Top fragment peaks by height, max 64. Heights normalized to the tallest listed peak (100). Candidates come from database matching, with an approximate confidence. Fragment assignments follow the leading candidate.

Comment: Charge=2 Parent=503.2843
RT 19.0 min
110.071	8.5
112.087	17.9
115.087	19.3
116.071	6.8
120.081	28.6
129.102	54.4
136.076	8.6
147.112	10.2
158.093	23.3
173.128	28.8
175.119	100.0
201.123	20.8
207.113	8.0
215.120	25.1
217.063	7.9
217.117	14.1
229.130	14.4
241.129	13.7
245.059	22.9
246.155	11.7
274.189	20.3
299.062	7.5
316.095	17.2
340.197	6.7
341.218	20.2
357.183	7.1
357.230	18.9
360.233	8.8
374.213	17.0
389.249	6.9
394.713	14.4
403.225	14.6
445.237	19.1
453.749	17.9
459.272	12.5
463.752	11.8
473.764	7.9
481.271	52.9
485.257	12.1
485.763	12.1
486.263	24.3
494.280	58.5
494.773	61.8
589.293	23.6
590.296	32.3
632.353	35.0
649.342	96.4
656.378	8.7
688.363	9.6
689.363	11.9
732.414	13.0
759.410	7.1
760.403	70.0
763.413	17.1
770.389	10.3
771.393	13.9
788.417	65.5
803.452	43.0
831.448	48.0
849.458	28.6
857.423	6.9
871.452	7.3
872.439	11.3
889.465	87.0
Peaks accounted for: 175.119 -> y1 +R, 246.155 -> y2 +A, 374.213 -> y3 +Q, 649.342 -> y5 +FQ, 403.225 -> y6++ +R, 453.749 -> y7++ +T, 201.123 -> b2 +VT, 632.353 -> b5 +RFQ, 760.403 -> b6 +Q, 831.448 -> b7 +A, 158.093 -> y1-NH3, 229.130 -> y2-NH3, 788.417 -> y6-NH3, 394.713 -> y6-NH3++, 889.465 -> y7-NH3, 445.237 -> y7-NH3++, 340.197 -> b3-NH3, 173.128 -> a2, 732.414 -> a6, 803.452 -> a7, 494.280 -> parent-H2O++, 494.773 -> parent-NH3++, 112.087 -> imm(R-NH3), 120.081 -> imm(F)
Suggested sequence: VTRFQQAR, 0.99
PTMs: none
Elemental formula: C43H72N16O12
Matched intensity: 59%
Species: Akkermansia muciniphila
Order not fixed by the main ion series: F4-Q5

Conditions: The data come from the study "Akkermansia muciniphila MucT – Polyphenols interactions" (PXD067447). The sample is from Akkermansia muciniphila ATCC BAA-835. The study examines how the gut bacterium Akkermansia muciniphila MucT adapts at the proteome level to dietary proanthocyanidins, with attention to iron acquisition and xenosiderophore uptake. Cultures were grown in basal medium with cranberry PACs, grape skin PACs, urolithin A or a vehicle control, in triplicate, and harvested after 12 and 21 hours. Recorded for this sample: strain: MucT (ATCC BAA-835); material: cells; medium: basal medium; treatment: vehicle control; time: 21 h. Digestion of the proteins employed trypsin. Setup: Orbitrap Exploris 480, HCD.